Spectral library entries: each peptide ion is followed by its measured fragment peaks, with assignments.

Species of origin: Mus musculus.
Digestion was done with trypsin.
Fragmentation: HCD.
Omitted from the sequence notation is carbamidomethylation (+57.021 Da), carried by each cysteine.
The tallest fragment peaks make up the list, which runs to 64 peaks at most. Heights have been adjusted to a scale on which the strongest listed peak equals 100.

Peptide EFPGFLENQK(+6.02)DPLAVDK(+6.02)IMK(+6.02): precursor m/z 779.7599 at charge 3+
120.08	60	F immonium
129.10	12	?
135.12	34	y1-H2O
136.08	13	?
136.11	7	y1-NH3
153.13	15	y1
155.08	21	?
173.13	7	?
175.12	10	?
183.15	21	?
185.16	13	?
199.18	15	?
201.12	11	?
211.14	14	?
213.16	24	?
226.12	8	?
227.18	12	?
231.11	38	?
243.13	10	?
249.12	100	a2
250.15	8	?
256.17	7	?
259.11	10	b2-H2O
270.18	38	?
274.15	10	?
277.12	26	b2
279.13	20	?
284.17	16	y2
302.15	25	FPG internal
305.56	8	?
305.58	10	?
341.25	15	?
342.20	7	?
387.24	7	?
397.26	8	y3
413.18	8	b4-H2O
415.23	7	PGFL internal
455.28	12	?
513.82	24	y9^2+
514.26	7	?
518.26	21	?
531.37	10	y4
544.28	13	PGFLE internal
646.40	11	y5
663.42	7	?
667.39	8	?
687.72	21	y18^3+
745.47	12	y6
816.50	30	y7
833.46	7	?
839.41	22	?
879.50	20	?
890.00	8	?
954.54	9	?
982.55	11	y17^2+
992.59	10	?
1007.47	8	?
1026.64	38	y9
1031.08	30	y18^2+
1035.52	17	?
1141.67	10	y10
1189.69	21	?
1190.69	24	?
1227.56	8	?
Conf.: 0.99

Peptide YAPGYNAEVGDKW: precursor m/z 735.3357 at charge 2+
101.07	8	?
102.06	4	E immonium
110.07	10	?
120.08	17	?
127.09	6	?
129.10	100	?
130.09	8	?
135.12	10	?
136.08	32	Y immonium
147.11	15	?
155.08	17	?
159.08	4	?
159.09	7	W immonium
175.12	5	?
186.09	4	?
188.07	9	?
205.10	4	y1
207.11	20	a2
209.14	5	?
215.14	4	?
226.12	8	APG internal
234.14	8	?
235.11	6	b2
237.13	5	?
240.13	5	?
242.15	5	?
244.13	4	?
251.10	20	?
260.20	11	?
283.14	6	?
305.58	4	?
310.14	4	?
318.14	6	PGY internal
333.19	8	y2
373.28	4	?
432.19	7	PGYN internal
444.22	4	?
462.24	5	?
474.23	5	?
486.20	4	?
503.22	5	PGYNA internal
505.24	9	y4
525.25	4	?
604.31	7	y5
618.29	18	y11^2+
632.26	7	PGYNAE internal
641.84	4	?
642.34	4	?
714.87	4	?
715.37	9	?
731.34	5	?
733.35	4	y6
804.39	5	y7
869.94	4	?
870.44	5	?
898.45	4	?
903.38	7	?
918.43	5	y8
1007.50	7	?
1081.50	3	y9
1138.51	7	y10
1154.57	9	?
1234.65	6	?
1235.57	6	y11
Conf.: 0.99

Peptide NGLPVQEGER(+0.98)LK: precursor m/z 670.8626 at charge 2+
101.07	7	Q immonium
104.05	15	?
110.07	21	?
116.07	7	?
120.08	10	?
129.10	39	y1-H2O
130.09	8	y1-NH3
135.12	26	?
136.08	12	?
144.08	20	a2
147.11	13	y1
153.13	7	?
169.13	36	?
172.07	100	b2
173.09	7	?
175.12	10	?
183.15	14	?
197.13	23	?
199.18	51	?
200.14	8	?
201.12	6	?
202.08	10	?
211.14	11	?
226.12	32	?
227.18	29	?
240.13	7	?
257.16	7	a3
258.11	7	?
260.11	6	?
260.20	10	y2
267.15	12	b3-H2O
268.13	31	b3-NH3
285.16	96	b3
286.18	14	?
325.19	16	PVQ internal
345.14	10	?
359.16	9	?
380.20	8	?
417.28	6	y3
454.23	10	PVQE internal
472.24	6	?
507.29	17	?
513.26	9	?
520.27	10	y9-NH3^2+
528.79	19	y9^2+
558.29	9	?
603.35	9	y5
614.33	19	?
640.29	8	PVQEGE internal
643.38	7	?
653.36	8	?
689.38	6	?
708.41	9	?
732.39	8	y6
754.37	18	?
800.42	7	?
817.44	9	?
828.40	6	?
843.42	12	y7-NH3
860.45	12	y7
867.46	11	?
1013.56	65	?
1039.54	31	y9-NH3
1056.57	36	y9
Conf.: 0.90